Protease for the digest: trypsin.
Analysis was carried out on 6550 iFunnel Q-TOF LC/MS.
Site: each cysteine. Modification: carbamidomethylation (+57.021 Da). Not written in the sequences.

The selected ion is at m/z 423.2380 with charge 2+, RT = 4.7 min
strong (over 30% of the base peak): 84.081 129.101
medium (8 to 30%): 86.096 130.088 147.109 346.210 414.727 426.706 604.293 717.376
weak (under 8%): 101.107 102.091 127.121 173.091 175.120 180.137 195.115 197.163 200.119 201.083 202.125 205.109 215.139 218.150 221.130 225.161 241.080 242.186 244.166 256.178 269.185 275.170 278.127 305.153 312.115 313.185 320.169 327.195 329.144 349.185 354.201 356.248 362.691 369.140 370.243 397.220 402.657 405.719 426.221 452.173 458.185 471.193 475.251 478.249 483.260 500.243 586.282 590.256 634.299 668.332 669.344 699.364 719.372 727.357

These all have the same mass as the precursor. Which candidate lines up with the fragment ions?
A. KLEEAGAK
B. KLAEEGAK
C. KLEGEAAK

The peptide is KLEEAGAK (A). Matches among the b and y ions: 8 for A, 6 for B and 6 for C.

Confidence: confident
Labelled peaks: 84.081 [imm(K-17)], 129.101 [y_1-18], 414.727 [p-17^2], 604.293 [y_6], 717.376 [y_7], 86.096 [imm(L/I)], 130.088 [y_1-17], 346.210 [y_4], 699.364 [b_7], 475.251 [y_5], 275.170 [y_3], 354.201 [b_3-17], 586.282 [y_6-18], 218.150 [y_2], 242.186 [b_2], 225.161 [b_2-17], 329.144 [internal EAGA], 101.107 [a_1]